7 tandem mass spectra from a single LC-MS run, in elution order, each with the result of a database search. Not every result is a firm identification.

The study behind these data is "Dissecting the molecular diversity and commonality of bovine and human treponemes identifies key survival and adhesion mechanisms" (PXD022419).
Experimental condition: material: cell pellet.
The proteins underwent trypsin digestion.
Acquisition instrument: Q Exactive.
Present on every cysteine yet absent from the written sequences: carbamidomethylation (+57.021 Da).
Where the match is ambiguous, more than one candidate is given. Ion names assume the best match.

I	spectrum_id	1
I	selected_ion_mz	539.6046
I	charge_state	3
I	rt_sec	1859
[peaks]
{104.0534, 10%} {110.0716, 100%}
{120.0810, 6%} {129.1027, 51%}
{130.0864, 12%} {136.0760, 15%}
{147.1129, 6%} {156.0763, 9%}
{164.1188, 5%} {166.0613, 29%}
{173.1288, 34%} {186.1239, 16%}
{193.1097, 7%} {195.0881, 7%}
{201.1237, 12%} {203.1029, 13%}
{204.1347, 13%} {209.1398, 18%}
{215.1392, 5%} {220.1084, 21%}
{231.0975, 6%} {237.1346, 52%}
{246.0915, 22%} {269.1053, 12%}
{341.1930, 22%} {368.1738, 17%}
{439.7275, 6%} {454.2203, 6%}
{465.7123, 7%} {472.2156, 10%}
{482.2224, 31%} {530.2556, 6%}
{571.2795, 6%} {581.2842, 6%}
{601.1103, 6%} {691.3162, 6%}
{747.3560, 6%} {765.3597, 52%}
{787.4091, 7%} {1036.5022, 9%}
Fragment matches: 147.1129 (y1) | 204.1347 (y2) | 472.2156 (y4) | 571.2795 (y5) | 765.3597 (y7) | 439.7275 (y8++) | 1036.5022 (y10) | 237.1346 (b2) | 368.1738 (b3) | 482.2224 (b4) | 581.2842 (b5) | 129.1027 (y1-H2O) | 130.0864 (y1-NH3) | 186.1239 (y2-H2O) | 691.3162 (y6-NH3) | 747.3560 (y7-H2O) | 209.1398 (a2) | 454.2203 (a4) | 195.0881 (internal GH) | 215.1392 (internal TI) | 246.0915 (internal MN) | 269.1053 (internal HM) | 104.0534 (M immonium) | 110.0716 (H immonium)
Peptide call: VHMNVGTIGHVDH[+15.9949]GK 35% / VHMNVGTIGH[+15.9949]VDHGK 10% / anything else 55%

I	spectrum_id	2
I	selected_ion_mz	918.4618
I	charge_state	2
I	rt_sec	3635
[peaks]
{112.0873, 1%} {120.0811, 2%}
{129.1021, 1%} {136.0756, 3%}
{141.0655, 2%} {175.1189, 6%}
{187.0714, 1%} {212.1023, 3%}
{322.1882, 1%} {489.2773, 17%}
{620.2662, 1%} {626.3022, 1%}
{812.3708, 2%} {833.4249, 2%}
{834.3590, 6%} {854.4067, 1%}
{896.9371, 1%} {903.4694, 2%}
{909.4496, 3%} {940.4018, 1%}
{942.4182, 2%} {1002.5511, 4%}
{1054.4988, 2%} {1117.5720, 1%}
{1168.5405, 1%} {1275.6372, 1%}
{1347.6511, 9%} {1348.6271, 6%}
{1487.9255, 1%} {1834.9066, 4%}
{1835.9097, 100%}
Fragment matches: 175.1189 (y1) | 489.2773 (y5) | 1002.5511 (y10) | 1117.5720 (y11) | 620.2662 (b6) | 834.3590 (b8) | 1347.6511 (b13) | 909.4496 (parent-H2O++) | 1835.9097 (parent) | 112.0873 (R-NH3 immonium)
Peptide call: GNPTVEVDVVLSDGSLGR + a sodium ion in place of a proton (+21.982 Da) (site open) 40% / anything else 60%

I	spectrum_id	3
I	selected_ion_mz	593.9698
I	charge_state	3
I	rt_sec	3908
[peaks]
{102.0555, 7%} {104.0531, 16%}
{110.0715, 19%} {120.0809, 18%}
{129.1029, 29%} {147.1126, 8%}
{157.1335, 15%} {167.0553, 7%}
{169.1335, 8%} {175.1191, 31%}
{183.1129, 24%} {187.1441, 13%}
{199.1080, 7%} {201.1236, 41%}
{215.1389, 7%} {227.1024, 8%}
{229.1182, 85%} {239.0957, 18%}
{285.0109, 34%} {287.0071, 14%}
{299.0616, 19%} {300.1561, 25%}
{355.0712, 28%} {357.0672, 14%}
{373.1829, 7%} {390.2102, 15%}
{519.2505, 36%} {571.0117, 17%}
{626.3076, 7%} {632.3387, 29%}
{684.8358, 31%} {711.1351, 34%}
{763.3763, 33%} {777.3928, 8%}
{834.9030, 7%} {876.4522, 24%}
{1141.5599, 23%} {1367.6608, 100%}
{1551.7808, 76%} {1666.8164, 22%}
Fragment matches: 175.1191 (y1) | 390.2102 (y3) | 519.2505 (y4) | 632.3387 (y5) | 763.3763 (y6) | 1367.6608 (y12) | 1551.7808 (y14) | 1666.8164 (y15) | 229.1182 (b2) | 300.1561 (b3) | 373.1829 (y3-NH3) | 201.1236 (a2) | 102.0555 (E immonium) | 104.0531 (M immonium)
Peptide call: IDALPESGVLMLENTR and a sodium ion in place of a proton (+21.982 Da), position not fixed by the fragments 90%

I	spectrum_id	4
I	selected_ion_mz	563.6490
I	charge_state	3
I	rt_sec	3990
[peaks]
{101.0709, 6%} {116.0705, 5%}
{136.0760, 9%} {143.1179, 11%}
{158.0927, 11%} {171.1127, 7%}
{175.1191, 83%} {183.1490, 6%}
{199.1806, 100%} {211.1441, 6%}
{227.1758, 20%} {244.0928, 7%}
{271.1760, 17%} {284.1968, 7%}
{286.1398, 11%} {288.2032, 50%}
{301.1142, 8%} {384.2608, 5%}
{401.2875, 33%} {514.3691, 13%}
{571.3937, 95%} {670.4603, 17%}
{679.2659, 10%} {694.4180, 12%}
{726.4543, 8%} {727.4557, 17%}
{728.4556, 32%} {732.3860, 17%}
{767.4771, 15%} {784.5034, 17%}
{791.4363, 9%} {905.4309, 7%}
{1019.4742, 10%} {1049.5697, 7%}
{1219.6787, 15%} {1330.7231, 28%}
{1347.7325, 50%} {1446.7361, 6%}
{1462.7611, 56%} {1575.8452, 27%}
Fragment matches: 175.1191 (y1) | 288.2032 (y2) | 401.2875 (y3) | 514.3691 (y4) | 571.3937 (y5) | 670.4603 (y6) | 784.5034 (y7) | 1049.5697 (y10) | 1219.6787 (y12) | 1347.7325 (y13) | 1462.7611 (y14) | 1575.8452 (y15) | 227.1758 (b2) | 905.4309 (b9) | 1019.4742 (b10) | 158.0927 (y1-NH3) | 271.1760 (y2-NH3) | 384.2608 (y3-NH3) | 767.4771 (y7-NH3) | 199.1806 (a2) | 143.1179 (internal GI-CO) | 171.1127 (internal GI) | 244.0928 (internal DQ) | 284.1968 (internal GLL) | 301.1142 (internal DQG) | 101.0709 (Q immonium)
Peptide call: LLDQGIAGDNVGLLLR, carrying a sodium ion in place of a proton (+21.982 Da) at an undetermined site 90%

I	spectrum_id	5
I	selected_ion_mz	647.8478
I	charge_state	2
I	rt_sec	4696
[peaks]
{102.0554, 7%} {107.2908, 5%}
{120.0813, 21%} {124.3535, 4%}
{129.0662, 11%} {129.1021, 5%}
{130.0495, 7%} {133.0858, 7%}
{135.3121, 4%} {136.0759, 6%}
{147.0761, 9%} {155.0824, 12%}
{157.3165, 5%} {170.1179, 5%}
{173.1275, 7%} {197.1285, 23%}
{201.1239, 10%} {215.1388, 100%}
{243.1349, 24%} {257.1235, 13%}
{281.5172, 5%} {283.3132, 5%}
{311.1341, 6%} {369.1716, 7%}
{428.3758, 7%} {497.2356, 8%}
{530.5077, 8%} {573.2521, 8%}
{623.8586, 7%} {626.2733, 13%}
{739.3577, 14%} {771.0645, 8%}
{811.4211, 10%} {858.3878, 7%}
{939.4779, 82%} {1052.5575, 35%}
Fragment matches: 147.0761 (y1) | 626.2733 (y5) | 739.3577 (y6) | 939.4779 (y8) | 1052.5575 (y9) | 243.1349 (b2) | 129.0662 (y1-H2O) | 130.0495 (y1-NH3) | 257.1235 (y2-H2O) | 102.0554 (a1) | 215.1388 (a2) | 173.1275 (internal IS-CO) | 201.1239 (internal IS)
Peptide call: EIISLLESIQQ and a sodium ion in place of a proton (+21.982 Da), position not fixed by the fragments 90%

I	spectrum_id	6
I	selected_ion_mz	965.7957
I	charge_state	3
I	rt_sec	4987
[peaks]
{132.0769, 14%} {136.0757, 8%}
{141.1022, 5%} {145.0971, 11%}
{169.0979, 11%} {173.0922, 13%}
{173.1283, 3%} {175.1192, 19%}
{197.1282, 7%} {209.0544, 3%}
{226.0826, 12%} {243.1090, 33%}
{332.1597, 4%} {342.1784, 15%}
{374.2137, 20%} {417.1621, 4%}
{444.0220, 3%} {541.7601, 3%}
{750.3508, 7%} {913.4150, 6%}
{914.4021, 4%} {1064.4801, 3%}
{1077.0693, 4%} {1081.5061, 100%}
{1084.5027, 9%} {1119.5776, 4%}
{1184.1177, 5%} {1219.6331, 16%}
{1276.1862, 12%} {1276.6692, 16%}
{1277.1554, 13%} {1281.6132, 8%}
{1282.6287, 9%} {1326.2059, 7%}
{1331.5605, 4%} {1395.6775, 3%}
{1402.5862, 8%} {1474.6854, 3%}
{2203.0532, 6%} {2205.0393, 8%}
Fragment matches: 175.1192 (y1) | 374.2137 (y3) | 750.3508 (y6) | 913.4150 (y7) | 1081.5061 (y9) | 1281.6132 (y11) | 2203.0532 (y20) | 173.0922 (b2) | 417.1621 (b4) | 1331.5605 (b12) | 1402.5862 (b13) | 1064.4801 (y9-NH3) | 145.0971 (a2) | 141.1022 (internal PA-CO) | 169.0979 (internal PA) | 197.1282 (internal VP) | 209.0544 (internal GE[+21.9819]) | 332.1597 (internal PAY) | 136.0757 (Y immonium)
Peptide call: TAEDYLGETVTEAVITVPAYFNDAQR + a sodium ion in place of a proton (+21.982 Da) (site open) 40% / anything else 60%

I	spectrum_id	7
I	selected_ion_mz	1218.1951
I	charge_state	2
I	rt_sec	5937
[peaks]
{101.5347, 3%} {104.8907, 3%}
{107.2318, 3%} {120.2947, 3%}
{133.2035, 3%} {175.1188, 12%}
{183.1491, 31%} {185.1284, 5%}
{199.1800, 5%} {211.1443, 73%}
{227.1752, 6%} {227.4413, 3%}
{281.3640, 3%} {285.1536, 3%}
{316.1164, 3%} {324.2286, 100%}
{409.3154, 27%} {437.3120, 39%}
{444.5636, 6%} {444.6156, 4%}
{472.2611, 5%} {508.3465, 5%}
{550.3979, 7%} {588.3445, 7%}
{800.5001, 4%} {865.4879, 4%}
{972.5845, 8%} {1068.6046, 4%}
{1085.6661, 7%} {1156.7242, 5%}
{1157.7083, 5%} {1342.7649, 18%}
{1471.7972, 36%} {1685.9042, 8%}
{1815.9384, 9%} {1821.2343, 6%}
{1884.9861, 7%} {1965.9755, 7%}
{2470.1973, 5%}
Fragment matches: 175.1188 (y1) | 588.3445 (y5) | 800.5001 (y7) | 972.5845 (y9) | 1085.6661 (y10) | 1342.7649 (y13) | 1471.7972 (y14) | 1685.9042 (y16) | 211.1443 (b2) | 324.2286 (b3) | 437.3120 (b4) | 550.3979 (b5) | 183.1491 (a2) | 409.3154 (a4) | 185.1284 (internal IA) | 199.1800 (internal LL-CO) | 227.1752 (internal LL) | 316.1164 (internal AED)
Peptide call: PLLIIAEDVEGEALATLVVNSLR 99%
Modifications: none; Theoretical neutral mass: 2434.3683 Da